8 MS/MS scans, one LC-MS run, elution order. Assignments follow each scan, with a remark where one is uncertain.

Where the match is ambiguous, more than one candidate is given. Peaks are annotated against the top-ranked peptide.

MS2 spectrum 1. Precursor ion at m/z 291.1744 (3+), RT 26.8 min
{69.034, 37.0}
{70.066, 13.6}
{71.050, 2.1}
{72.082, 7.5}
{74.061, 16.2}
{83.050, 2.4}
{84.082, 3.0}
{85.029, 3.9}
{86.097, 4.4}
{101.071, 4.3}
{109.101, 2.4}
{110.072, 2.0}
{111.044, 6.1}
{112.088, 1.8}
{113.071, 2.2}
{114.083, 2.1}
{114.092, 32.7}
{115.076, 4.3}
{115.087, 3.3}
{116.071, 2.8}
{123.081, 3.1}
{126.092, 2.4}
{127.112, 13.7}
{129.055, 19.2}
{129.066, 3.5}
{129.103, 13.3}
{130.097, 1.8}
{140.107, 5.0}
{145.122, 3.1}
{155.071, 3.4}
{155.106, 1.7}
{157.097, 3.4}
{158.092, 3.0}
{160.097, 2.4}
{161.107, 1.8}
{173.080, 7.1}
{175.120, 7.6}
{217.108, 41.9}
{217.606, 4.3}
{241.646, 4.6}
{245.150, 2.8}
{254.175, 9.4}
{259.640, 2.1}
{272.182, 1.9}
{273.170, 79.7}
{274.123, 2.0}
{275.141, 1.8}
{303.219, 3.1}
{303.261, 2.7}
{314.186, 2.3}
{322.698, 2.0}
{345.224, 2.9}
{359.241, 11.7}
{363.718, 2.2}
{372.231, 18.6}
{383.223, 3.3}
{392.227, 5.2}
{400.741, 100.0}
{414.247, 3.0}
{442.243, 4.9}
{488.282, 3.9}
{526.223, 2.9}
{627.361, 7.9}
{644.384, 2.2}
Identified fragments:
ion	m/z
immonium V	72.082
a2	101.071
immonium R-17	112.088
b2	129.066
y1-17	158.092
y1	175.120
y4-17^2	314.186
y4^2	322.698
y2	359.241
y5-17^2	363.718
y5^2	372.231
y6-17^2	392.227
y6^2	400.741
internal GVRE	442.243
y3	488.282
y4-17	627.361
y4	644.384
Candidate peptides:
- AGVREK(prop)R (probable)
Error: -2.5 ppm
Residues whose order the peaks leave open: none

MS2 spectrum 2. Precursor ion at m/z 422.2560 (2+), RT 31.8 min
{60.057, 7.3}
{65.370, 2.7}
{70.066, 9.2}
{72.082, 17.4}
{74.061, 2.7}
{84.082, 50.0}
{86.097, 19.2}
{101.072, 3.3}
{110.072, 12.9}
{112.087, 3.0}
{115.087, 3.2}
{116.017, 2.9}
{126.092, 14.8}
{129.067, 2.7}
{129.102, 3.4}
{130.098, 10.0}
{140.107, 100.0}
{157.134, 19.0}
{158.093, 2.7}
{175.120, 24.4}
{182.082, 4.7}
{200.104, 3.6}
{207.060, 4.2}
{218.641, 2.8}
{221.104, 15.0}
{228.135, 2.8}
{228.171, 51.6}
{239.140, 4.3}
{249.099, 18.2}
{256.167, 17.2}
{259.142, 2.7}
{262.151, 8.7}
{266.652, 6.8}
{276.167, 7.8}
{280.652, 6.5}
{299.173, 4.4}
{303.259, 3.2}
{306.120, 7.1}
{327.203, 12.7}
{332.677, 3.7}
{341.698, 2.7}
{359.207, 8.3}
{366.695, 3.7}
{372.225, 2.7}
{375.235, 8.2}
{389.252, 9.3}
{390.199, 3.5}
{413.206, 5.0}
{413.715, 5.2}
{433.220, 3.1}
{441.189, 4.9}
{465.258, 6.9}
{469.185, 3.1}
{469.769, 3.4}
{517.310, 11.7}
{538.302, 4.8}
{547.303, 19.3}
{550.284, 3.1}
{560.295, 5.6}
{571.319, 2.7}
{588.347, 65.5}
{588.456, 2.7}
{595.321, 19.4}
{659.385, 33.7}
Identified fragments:
ion	m/z
immonium T	74.061
immonium L/I	86.097
immonium Q	101.072
immonium R-17	112.087
a1	157.134
y1-17	158.093
y1	175.120
b4^2	228.135
a2	228.171
b2-17	239.140
b2	256.167
y2-17	259.142
y2	276.167
b3	327.203
y3-17	372.225
y3	389.252
y4	517.310
y5-17	571.319
y5	588.347
y6	659.385
Candidate peptides:
- K(prop)AAQITR (probable)
Error: +0.1 ppm
Residues whose order the peaks leave open: none

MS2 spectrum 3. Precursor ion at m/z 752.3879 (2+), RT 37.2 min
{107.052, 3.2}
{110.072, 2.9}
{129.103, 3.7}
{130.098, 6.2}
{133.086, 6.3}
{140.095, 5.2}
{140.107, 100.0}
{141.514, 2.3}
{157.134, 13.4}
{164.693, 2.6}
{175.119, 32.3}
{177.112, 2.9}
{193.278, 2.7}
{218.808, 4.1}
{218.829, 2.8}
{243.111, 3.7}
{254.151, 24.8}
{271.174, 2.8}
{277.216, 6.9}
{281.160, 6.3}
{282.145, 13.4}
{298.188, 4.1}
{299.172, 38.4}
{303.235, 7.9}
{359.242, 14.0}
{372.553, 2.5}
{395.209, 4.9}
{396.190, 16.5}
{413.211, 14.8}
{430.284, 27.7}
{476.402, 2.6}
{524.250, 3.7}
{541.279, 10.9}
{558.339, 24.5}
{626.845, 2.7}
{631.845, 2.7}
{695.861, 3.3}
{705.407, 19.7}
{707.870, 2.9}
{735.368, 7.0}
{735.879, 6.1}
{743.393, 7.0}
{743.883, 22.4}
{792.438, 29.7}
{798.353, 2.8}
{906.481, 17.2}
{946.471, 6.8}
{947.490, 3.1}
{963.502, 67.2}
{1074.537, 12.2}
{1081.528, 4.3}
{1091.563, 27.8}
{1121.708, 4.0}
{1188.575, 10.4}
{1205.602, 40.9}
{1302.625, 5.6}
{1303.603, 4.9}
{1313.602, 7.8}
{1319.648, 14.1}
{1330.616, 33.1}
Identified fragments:
ion	m/z
a1	157.134
y1	175.119
internal NQ	243.111
a2	271.174
b2-18	281.160
b2-17	282.145
b2	299.172
y2	359.242
b3-18	395.209
b3-17	396.190
b3	413.211
y3	430.284
b4-17	524.250
b4	541.279
y4	558.339
y5	705.407
parent-17^2	743.883
y6	792.438
y7	906.481
y8-17	946.471
y8	963.502
y9-17	1074.537
y9	1091.563
y10-17	1188.575
y10	1205.602
y11-17	1302.625
y11	1319.648
Candidate peptides:
- K(prop)NNQGNSFQAK(prop)R (probable)
Error: +1.5 ppm
Residues whose order the peaks leave open: none

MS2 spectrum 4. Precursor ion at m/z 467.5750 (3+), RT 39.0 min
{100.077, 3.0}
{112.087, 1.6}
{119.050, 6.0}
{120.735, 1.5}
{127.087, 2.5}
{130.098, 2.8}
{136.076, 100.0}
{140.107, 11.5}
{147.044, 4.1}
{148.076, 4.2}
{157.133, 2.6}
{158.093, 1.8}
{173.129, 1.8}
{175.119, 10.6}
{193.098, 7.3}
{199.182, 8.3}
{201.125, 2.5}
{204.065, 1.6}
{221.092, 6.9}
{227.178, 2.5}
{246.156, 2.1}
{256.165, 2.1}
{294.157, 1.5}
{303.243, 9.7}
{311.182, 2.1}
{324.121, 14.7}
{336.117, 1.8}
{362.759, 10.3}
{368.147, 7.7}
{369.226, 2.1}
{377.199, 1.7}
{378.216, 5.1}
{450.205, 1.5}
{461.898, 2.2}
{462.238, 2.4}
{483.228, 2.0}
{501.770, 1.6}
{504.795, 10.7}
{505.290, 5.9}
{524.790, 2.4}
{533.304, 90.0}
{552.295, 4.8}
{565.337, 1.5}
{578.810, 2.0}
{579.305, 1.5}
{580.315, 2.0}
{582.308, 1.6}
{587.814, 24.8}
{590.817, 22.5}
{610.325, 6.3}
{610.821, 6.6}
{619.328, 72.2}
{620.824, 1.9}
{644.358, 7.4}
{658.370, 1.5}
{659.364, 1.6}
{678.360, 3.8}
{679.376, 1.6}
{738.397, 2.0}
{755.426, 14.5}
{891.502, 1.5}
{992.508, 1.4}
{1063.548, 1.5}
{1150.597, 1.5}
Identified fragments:
ion	m/z
immonium R-17	112.087
immonium Y	136.076
y1-17	158.093
y1	175.119
a2	193.098
b2	221.092
y2	246.156
internal GPR	311.182
b3	336.117
y3	377.199
y6^2	378.216
parent-17^3	461.898
y8^2	504.795
y9-17^2	524.790
y9^2	533.304
y10-17^2	582.308
y10^2	590.817
y11-18^2	610.325
y11-17^2	610.821
y11^2	619.328
y5	658.370
y6-17	738.397
y6	755.426
Candidate peptides:
- YGDGPRPPK(prop)MAR (possible)

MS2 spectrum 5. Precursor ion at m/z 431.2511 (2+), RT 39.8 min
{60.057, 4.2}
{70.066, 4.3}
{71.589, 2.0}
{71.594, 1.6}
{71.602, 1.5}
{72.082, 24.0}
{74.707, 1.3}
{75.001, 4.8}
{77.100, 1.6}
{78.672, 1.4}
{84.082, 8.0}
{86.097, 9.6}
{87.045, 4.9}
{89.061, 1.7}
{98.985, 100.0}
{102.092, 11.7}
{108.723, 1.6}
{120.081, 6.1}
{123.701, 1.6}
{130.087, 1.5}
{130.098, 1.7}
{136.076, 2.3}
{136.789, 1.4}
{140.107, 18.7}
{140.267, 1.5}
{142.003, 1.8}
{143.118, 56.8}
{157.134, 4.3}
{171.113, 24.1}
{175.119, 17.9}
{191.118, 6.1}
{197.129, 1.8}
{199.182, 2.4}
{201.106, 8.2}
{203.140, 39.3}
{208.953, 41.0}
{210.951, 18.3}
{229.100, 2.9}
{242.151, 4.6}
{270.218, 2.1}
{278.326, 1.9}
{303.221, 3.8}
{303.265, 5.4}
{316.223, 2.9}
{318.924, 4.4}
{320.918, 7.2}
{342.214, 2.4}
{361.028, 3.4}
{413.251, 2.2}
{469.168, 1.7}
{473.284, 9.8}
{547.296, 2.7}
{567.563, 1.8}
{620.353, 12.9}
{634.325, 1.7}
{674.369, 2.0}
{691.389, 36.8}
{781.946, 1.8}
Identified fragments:
ion	m/z
immonium V	72.082
immonium F	120.081
a2	143.118
b2	171.113
y1	175.119
b3	242.151
y2-17	342.214
y3	473.284
y4	620.353
y5-17	674.369
y5	691.389
Candidate peptides:
- AVAFNK(prop)R (probable)
Error: +0.9 ppm
Residues whose order the peaks leave open: A1-V2, N5-K6

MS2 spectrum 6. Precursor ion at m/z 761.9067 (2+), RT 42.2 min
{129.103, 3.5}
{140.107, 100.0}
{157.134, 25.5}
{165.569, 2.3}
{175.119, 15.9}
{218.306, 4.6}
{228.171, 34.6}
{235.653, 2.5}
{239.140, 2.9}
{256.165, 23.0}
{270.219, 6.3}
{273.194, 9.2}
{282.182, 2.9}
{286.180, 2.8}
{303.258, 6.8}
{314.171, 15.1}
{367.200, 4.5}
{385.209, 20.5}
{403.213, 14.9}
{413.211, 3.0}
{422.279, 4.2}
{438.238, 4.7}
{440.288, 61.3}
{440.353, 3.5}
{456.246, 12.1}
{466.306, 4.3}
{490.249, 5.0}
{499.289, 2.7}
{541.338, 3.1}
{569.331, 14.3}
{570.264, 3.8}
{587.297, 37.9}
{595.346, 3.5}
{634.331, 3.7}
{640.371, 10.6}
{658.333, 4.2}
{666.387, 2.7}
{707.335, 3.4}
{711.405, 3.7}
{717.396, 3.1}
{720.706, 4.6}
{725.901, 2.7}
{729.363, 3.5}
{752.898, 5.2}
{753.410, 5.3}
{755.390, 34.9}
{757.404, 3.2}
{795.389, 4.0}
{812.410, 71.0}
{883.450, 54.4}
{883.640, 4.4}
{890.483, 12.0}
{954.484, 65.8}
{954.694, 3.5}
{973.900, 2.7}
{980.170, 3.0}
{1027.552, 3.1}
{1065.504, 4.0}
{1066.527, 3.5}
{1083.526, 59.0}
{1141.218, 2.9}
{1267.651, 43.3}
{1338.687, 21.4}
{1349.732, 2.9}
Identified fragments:
ion	m/z
a1	157.134
y1	175.119
a2	228.171
b2-17	239.140
b2	256.165
internal K(prop)E	314.171
internal AK(prop)E-18	367.200
internal AK(prop)E	385.209
y3	403.213
b3-18	422.279
b3	440.288
internal AK(prop)EA	456.246
y4	490.249
a4	541.338
b4	569.331
y5-17	570.264
y5	587.297
y12^2	634.331
b5	640.371
y6	658.333
b6	711.405
parent-18^2	752.898
y7	755.390
y8-17	795.389
y8	812.410
y9	883.450
y10	954.484
y11	1083.526
y12	1267.651
y13	1338.687
Candidate peptides:
- K(prop)AK(prop)EAAGPAPSPMR (probable)
Error: +1.0 ppm
Residues whose order the peaks leave open: P12-M13

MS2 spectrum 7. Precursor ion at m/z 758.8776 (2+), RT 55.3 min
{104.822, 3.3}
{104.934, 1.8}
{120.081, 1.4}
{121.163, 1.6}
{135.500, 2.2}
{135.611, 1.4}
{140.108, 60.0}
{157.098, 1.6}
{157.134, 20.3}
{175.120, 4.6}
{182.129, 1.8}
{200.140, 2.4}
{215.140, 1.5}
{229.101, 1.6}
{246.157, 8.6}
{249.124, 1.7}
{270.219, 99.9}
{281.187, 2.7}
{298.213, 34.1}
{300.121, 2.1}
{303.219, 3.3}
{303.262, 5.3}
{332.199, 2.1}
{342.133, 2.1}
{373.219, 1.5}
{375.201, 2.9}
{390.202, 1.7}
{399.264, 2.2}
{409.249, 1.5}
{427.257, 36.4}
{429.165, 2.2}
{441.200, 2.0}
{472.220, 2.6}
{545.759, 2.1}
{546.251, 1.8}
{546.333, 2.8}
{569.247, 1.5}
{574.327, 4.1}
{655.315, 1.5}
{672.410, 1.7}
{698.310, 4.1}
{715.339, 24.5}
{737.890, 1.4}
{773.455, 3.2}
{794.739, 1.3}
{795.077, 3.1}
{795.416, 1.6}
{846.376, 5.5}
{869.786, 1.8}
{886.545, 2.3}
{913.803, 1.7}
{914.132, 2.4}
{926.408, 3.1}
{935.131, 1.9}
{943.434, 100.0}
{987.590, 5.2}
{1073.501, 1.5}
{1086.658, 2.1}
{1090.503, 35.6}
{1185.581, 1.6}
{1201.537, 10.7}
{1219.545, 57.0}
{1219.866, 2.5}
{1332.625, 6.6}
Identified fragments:
ion	m/z
immonium F	120.081
a1	157.134
y1	175.120
internal PM	229.101
y2	246.157
a2	270.219
b2-17	281.187
b2	298.213
y3	375.201
internal IEF	390.202
a3	399.264
b3-18	409.249
b3	427.257
y8^2	472.220
y9^2	545.759
a4	546.333
b4	574.327
y6-17	698.310
y6	715.339
y7	846.376
y8-17	926.408
y8	943.434
y9	1090.503
y10-18	1201.537
y10	1219.545
y11	1332.625
Candidate peptides:
- K(prop)IEFPMPNEEAR (probable)
Error: +1.0 ppm
Residues whose order the peaks leave open: P7-E9

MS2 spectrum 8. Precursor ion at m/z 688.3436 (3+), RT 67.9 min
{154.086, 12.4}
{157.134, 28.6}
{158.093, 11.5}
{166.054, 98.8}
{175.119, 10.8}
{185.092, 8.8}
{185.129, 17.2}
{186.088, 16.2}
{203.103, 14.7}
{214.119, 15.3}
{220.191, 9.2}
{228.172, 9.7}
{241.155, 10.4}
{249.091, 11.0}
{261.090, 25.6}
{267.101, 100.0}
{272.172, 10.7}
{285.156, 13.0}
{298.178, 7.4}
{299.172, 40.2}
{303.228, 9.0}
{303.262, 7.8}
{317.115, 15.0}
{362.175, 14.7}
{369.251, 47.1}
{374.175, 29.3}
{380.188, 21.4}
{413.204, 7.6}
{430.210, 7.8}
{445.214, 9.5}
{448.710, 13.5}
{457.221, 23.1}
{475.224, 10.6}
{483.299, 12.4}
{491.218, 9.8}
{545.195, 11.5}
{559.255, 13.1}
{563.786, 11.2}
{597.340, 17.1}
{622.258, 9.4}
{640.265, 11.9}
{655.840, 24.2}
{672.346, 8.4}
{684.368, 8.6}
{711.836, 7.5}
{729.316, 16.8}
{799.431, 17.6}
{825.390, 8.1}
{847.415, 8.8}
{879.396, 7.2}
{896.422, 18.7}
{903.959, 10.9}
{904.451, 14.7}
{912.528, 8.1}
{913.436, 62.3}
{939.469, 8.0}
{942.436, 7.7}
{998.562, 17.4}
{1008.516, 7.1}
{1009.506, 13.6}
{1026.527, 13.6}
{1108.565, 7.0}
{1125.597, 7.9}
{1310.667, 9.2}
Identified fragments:
ion	m/z
a2	157.134
internal NA-28	158.093
y1	166.054
b2	185.129
internal NA	186.088
y2-64	203.103
internal VN	214.119
y2-18	249.091
internal ME	261.090
y2	267.101
internal VNA	285.156
b5^2	299.172
y3-18	362.175
b3	369.251
internal IME	374.175
y3	380.188
internal NAIM	430.210
internal AIME	445.214
b8-17^2	448.710
b8^2	457.221
internal MELT	475.224
b4	483.299
y4-18	491.218
b5	597.340
y5-18	622.258
y5	640.265
b12^2	655.840
b6	684.368
b8-17	896.422
b8	913.436
b9-18	1008.516
b9-17	1009.506
b9	1026.527
b10-17	1108.565
b10	1125.597
b12	1310.667
Candidate peptides:
- ALK(prop)NNSNDIVNAIMELTM(ox) (probable)
Error: +0.7 ppm
Residues whose order the peaks leave open: A1-L2, N7-D8, N11-A12, M14-E15

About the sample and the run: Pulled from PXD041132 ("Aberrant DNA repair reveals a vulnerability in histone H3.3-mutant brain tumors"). The sample comes from Homo sapiens. Conditions of this sample: strain: U2OS; material: cells (histone gel bands from total extract). Proteins were subjected to digestion with trypsin. Note that the data were acquired on Q Exactive HF with HCD fragmentation.